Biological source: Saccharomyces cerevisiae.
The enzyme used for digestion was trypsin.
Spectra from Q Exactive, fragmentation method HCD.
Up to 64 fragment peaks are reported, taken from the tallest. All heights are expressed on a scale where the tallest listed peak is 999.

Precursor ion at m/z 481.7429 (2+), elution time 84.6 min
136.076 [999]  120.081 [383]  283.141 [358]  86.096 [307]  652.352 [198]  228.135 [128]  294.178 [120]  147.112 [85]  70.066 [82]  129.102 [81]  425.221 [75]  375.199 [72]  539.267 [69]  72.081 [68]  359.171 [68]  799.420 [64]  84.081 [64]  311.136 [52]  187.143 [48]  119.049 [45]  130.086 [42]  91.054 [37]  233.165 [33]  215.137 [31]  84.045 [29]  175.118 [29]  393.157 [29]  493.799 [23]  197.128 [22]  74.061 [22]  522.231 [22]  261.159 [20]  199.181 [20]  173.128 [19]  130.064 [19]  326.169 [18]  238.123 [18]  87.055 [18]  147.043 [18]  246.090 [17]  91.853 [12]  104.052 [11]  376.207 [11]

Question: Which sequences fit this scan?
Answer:
#1 YFLNMFK | 0.99

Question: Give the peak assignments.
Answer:
* 147.112 = y1
* 294.178 = y2
* 425.221 = y3
* 539.267 = y4
* 652.352 = y5
* 799.420 = y6
* 311.136 = b2
* 129.102 = y1-18
* 130.086 = y1-17
* 522.231 = y4-17
* 283.141 = a2
* 228.135 = LN internal
* 233.165 = FL-28 internal
* 246.090 = NM internal
* 261.159 = FL internal
* 359.171 = LNM internal
* 375.199 = FLN internal
* 393.157 = NMF internal
* 84.081 = immonium K-17
* 86.096 = immonium L/I
* 87.055 = immonium N
* 104.052 = immonium M
* 120.081 = immonium F
* 136.076 = immonium Y